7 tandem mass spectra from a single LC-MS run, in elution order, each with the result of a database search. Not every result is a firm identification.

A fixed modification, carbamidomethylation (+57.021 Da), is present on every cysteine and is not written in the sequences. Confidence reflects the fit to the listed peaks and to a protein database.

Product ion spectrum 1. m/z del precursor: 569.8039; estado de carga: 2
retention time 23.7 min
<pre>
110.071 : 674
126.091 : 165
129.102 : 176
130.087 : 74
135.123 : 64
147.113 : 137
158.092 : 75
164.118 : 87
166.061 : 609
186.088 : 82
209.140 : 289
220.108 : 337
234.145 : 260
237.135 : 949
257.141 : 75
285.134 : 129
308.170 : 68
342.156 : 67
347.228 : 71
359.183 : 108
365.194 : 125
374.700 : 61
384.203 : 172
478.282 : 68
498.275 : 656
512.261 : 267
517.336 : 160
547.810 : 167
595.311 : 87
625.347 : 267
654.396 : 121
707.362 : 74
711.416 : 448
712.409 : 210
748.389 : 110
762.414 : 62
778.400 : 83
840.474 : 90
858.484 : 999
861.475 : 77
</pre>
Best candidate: VHFGHK(+86.00)LSK
Match probability: 99%
Formula: C52H79N15O14
Theoretical neutral mass: 1137.5931 Da
Error: +0.1 ppm
Source protein: Kynurenine 3-monooxygenase (Kmo, Q91WN4)
Species: Mus musculus
Measured neutral mass: 1137.593 Da
Residues the ladder does not order: V1-H2, G4-K6
Peak identities: b2 at 237.135, H immonium at 110.071, a2 at 209.140, y2 at 234.145, y1-H2O at 129.102, b3 at 384.203, y1 at 147.113, y1-NH3 at 130.087, y3 at 347.228, int. HFG at 342.156

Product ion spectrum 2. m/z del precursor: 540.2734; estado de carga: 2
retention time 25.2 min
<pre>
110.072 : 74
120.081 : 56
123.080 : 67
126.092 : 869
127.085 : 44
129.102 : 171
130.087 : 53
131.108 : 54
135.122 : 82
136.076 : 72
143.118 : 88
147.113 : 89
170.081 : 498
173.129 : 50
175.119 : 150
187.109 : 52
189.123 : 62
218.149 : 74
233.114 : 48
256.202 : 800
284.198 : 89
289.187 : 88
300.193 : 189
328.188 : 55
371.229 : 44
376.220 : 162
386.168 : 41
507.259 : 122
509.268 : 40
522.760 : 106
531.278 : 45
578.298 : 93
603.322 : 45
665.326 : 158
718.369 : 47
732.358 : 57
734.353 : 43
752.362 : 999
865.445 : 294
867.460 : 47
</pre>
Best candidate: K(+86.00)LSSAMSAAK
Match probability: 99%
Formula: C44H78N12O17S
Theoretical neutral mass: 1078.5329 Da
Error: -0.6 ppm
Source protein: Malate dehydrogenase, cytoplasmic (Mdh1, P14152)
Species: Mus musculus
Measured neutral mass: 1078.532 Da
Residues the ladder does not order: none
Peak identities: y8 at 752.362, y9 at 865.445, a2 at 300.193, y1-H2O at 129.102, y4 at 376.220, y7 at 665.326, y5 at 507.259, y6 at 578.298, y1 at 147.113, y3 at 289.187, y2 at 218.149, b2 at 328.188, y1-NH3 at 130.087, a1 at 187.109, y8-H2O at 734.353

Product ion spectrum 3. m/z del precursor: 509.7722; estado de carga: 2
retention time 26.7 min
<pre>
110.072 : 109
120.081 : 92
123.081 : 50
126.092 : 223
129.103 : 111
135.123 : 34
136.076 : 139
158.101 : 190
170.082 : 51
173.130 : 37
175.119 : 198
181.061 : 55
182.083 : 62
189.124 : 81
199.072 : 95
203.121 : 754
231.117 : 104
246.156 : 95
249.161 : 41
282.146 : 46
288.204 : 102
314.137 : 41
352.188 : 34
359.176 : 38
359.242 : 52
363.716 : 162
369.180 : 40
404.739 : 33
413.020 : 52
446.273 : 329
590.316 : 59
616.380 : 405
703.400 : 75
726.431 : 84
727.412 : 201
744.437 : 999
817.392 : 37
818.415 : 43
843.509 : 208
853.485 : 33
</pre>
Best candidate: MVQK(+86.00)SLAR
Match probability: 99%
Formula: C42H75N13O14S
Theoretical neutral mass: 1017.5277 Da
Error: +2.1 ppm
Source protein: Hydroxymethylglutaryl-CoA synthase, mitochondrial (Hmgcs2, P54869)
Species: Mus musculus
Measured neutral mass: 1017.530 Da
Residues the ladder does not order: M1-V2
Peak identities: a2 at 203.121, y4 at 446.273, y1 at 175.119, b2 at 231.117, y2 at 246.156, y3 at 359.242, b3 at 359.176

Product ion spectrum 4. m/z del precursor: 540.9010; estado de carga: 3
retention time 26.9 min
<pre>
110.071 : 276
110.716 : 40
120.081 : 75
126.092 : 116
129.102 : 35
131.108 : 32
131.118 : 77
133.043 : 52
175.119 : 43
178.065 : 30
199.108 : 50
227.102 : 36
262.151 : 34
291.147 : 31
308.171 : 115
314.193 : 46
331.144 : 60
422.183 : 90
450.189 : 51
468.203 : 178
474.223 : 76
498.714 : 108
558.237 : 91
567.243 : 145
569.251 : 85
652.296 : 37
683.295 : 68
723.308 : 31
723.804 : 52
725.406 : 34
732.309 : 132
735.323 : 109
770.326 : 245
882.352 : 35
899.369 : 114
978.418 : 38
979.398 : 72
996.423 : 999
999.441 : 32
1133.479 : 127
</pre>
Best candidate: ICK(+86.00)HPESNFCSR
Match probability: 99%
Formula: C66H101N21O23S2
Theoretical neutral mass: 1619.6821 Da
Error: -0.5 ppm
Source protein: Alcohol dehydrogenase 1 (Adh1, P00329)
Species: Mus musculus
Measured neutral mass: 1619.681 Da
Residues the ladder does not order: I1-K3
Peak identities: y8 at 996.423, H immonium at 110.071, y6 at 770.326, y9++ at 567.243, y9 at 1133.479, y7 at 899.369, y8++ at 498.714, y9-H2O++ at 558.237, y3 at 422.183, y4 at 569.251, F immonium at 120.081, y8-NH3 at 979.398, y5 at 683.295, C(cam) immonium at 133.043, y7++ at 450.189, int. PE-CO at 199.108, y1 at 175.119, y8-H2O at 978.418, int. PE at 227.102, y2 at 262.151

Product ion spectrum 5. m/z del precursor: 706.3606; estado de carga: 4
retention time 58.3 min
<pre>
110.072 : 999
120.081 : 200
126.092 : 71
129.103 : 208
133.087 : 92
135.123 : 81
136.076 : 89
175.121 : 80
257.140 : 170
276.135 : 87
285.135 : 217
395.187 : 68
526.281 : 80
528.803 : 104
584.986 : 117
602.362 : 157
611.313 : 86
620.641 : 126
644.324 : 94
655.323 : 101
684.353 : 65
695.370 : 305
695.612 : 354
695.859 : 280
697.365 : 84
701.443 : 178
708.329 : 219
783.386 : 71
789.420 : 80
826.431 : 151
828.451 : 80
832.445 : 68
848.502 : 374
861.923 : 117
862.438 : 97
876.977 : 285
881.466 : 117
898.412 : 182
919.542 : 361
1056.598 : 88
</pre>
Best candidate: HFQLEQDK(+86.00)PKEQTAHAFVNVLTR
Match probability: 55%
Next best: HFQLEQDKPK(+86.00)EQTAHAFVNVLTR (45%)
The fragments leave the site open.
Source protein: Fatty acid synthase (Fasn, P19096)
Species: Mus musculus
Measured neutral mass: 2821.413 Da
Peak identities (top candidate): H immonium at 110.072, y7 at 848.502, y8 at 919.542, b2 at 285.135, F immonium at 120.081, b7 at 898.412, y6 at 701.443, a2 at 257.140, y5 at 602.362, y9++ at 528.803, b5 at 655.323, y9 at 1056.598, int. FQ at 276.135, y1 at 175.121, b4 at 526.281, b6 at 783.386, b3-H2O at 395.187

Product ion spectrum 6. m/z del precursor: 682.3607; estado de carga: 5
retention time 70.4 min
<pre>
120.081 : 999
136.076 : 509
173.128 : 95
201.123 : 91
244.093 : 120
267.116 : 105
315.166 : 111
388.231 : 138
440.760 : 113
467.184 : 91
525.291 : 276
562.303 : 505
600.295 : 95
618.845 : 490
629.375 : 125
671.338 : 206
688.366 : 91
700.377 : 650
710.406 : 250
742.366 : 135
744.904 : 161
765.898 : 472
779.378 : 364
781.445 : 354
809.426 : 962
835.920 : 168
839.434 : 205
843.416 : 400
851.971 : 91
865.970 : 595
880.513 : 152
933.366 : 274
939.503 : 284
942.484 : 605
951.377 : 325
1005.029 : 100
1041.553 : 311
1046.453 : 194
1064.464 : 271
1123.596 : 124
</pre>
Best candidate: VTNIKDGTTRTTSLELFMYLNEVAGKHGVGR
Match probability: 99%
Formula: C148H243N43O47S
Theoretical neutral mass: 3406.7667 Da
Error: +0.1 ppm
Source protein: Argininosuccinate synthase (Ass1, P16460)
Species: Mus musculus
Measured neutral mass: 3406.767 Da
Residues the ladder does not order: V1-T2, I4-S13, N21-E22, G25-K26, G28-R31
Peak identities: F immonium at 120.081, b15++ at 809.426, y13++ at 700.377, b16++ at 865.970, Y immonium at 136.076, y11++ at 562.303, y12++ at 618.845, y14++ at 765.898, y8 at 781.445, b17++ at 939.503, y5 at 525.291, y7 at 710.406, y15++ at 839.434, b14++ at 744.904, y9 at 880.513, y4 at 388.231, y11 at 1123.596, int. NE at 244.093, y9++ at 440.760, b3 at 315.166, b18++ at 1005.029, a2 at 173.128, b13++ at 688.366, b2 at 201.123

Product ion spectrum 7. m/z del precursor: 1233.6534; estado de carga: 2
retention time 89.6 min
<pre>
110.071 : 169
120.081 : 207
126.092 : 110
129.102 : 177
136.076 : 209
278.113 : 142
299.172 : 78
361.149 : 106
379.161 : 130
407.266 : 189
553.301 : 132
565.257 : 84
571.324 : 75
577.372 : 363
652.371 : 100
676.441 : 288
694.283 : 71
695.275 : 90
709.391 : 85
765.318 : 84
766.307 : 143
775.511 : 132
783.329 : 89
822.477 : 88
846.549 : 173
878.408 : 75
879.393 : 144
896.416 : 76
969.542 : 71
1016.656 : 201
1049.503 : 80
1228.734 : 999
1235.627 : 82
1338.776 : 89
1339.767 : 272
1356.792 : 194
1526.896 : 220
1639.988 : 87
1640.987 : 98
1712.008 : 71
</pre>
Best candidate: YNTFGEALK(+86.00)QPDGIAVVGIFLK
Match probability: 99%
Formula: C115H176N26O34
Theoretical neutral mass: 2465.2842 Da
Error: +3.3 ppm
Source protein: Carbonic anhydrase 3 (Ca3, P16015)
Species: Mus musculus
Measured neutral mass: 2465.292 Da
Residues the ladder does not order: Y1-N2, F4-A7, P11-D12, G13-I14, G18-I19, F20-K22
Peak identities: y12 at 1228.734, y5 at 577.372, y6 at 676.441, y13-NH3 at 1339.767, Y immonium at 136.076, F immonium at 120.081, y10 at 1016.656, y13 at 1356.792, y3 at 407.266, y1-H2O at 129.102, y8 at 846.549, b8-NH3 at 879.393, b7-NH3 at 766.307, b2 at 278.113, y7 at 775.511, int. LK(+86.00)QP at 553.301, b3 at 379.161, b3-H2O at 361.149, b6-NH3 at 695.275, y13-H2O at 1338.776, b7 at 783.329, b7-H2O at 765.318, b8 at 896.416, b8-H2O at 878.408, b6-H2O at 694.283

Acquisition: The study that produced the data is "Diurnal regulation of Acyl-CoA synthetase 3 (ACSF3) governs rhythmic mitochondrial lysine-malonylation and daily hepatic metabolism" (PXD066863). The sample is from Mus musculus. The study asks how the mitochondrial enzyme ACSF3 drives daily rhythms of protein lysine malonylation and hepatic metabolism. Livers from control shRNA and Acsf3 knockdown mice were collected around the clock, spiked with a common heavy SILAC liver reference, and malonylated peptides were enriched and quantified. Sample details: material: liver; genotype: Acsf3 knockdown (sh-Acsf3); time: 21 hour; extract: anti-malonyl-lysine antibody enrichment; spike-in: heavy SILAC liver reference mix. Protease for the digest: trypsin. MS2 spectra: HCD, acquired on Orbitrap Exploris 480.